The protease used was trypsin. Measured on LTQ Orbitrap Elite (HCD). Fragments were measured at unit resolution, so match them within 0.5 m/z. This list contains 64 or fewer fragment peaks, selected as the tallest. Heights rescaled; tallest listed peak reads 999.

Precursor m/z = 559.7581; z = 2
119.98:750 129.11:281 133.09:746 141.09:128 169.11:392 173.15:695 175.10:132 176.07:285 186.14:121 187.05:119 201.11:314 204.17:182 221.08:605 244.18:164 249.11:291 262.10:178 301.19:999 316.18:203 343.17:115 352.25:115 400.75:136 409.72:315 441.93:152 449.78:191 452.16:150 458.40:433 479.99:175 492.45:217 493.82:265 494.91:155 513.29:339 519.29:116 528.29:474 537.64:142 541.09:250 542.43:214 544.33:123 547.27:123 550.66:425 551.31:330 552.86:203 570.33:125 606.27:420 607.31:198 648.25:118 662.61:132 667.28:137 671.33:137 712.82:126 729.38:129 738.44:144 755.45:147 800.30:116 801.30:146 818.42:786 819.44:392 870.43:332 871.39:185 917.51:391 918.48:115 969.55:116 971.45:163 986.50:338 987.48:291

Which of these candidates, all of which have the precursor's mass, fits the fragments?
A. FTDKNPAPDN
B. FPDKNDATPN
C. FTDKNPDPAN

C, that is, FTDKNPDPAN. Match counts for b and y ions: 12 for A, 5 for B and 16 for C.

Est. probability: 0.99
Interpreted peaks: {"y1": 133.09, "y2": 204.17, "y3": 301.19, "y5": 513.29, "y7": 755.45, "y8": 870.43, "y9": 971.45, "b2": 249.11, "b5": 606.27, "b7": 818.42, "b7²⁺": 409.72, "b8²⁺": 458.40, "b9": 986.50, "y2-H2O": 186.14, "b7-H2O": 800.30, "b7-NH3": 801.30, "b9-NH3": 969.55, "a2": 221.08, "p-H2O²⁺": 550.66, "b5 13C": 607.31, "b7 13C": 819.44, "y8 13C": 871.39}